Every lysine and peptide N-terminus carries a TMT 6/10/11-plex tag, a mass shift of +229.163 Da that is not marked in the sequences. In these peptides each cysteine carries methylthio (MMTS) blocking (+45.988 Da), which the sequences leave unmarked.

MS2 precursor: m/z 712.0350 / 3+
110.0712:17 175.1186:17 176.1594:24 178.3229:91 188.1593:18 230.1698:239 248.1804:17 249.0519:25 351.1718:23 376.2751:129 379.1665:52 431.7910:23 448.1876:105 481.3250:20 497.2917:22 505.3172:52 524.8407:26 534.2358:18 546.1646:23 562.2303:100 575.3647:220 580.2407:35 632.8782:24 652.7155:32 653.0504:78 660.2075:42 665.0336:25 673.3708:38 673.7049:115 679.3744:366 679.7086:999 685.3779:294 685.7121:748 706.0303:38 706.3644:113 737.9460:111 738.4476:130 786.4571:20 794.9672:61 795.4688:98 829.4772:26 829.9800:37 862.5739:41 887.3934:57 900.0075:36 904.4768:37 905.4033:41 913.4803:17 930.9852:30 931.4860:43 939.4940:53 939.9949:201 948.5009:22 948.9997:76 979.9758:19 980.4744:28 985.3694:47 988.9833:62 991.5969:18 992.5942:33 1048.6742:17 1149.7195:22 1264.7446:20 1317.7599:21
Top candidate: CS[Phospho]NPLDTSVKEK
Estimated confidence: near certain, 99%
Mods: phosphorylation on S2; Calculated mass: 2133.0820 Da; Mass error: +0.6 ppm; Matched intensity: 41%; Cleavages seen: 10 of 11; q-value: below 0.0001; Source protein: CTP synthase 1 (Ctps1, P70698); Residues: 218-229; Taxon: Mus musculus; Observed mass: 2133.083 Da
Interpreted peaks: {"y1": 376.2751, "y2": 505.3172, "y3": 862.5739, "y3(2+)": 431.7910, "y4(2+)": 481.3250, "y5": 1048.6742, "y5(2+)": 524.8407, "y6": 1149.7195, "y6(2+)": 575.3647, "y7": 1264.7446, "y7(2+)": 632.8782, "y9(2+)": 737.9460, "y10(2+)": 794.9672, "b1": 379.1665, "b2": 546.1646, "b3": 660.2075, "b6": 985.3694, "y10-NH3(2+)": 786.4571, "y11-H3PO4(2+)": 829.4772, "b2-H3PO4": 448.1876, "b3-H3PO4": 562.2303, "b6-H3PO4": 887.3934, "a1": 351.1718, "precursor-H3PO4(3+)": 679.3744, "precursor-H2O(3+)": 706.0303, "precursor-NH3(3+)": 706.3644, "tag ion": 230.1698, "y9(2+) iso1": 738.4476, "y10(2+) iso1": 795.4688, "y11-H3PO4(2+) iso1": 829.9800}

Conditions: The analysed material came from Mus musculus. The sample: strain: C57BL/6J; material: quadriceps muscle; extract: TiO2 phosphopeptide enrichment (acetyl-lysine flow-through); sex: female; mixed groups: young, aged, aged + Corylin, pooled reference. Proteolytic enzyme: trypsin. Which instrument? Orbitrap Fusion Lumos.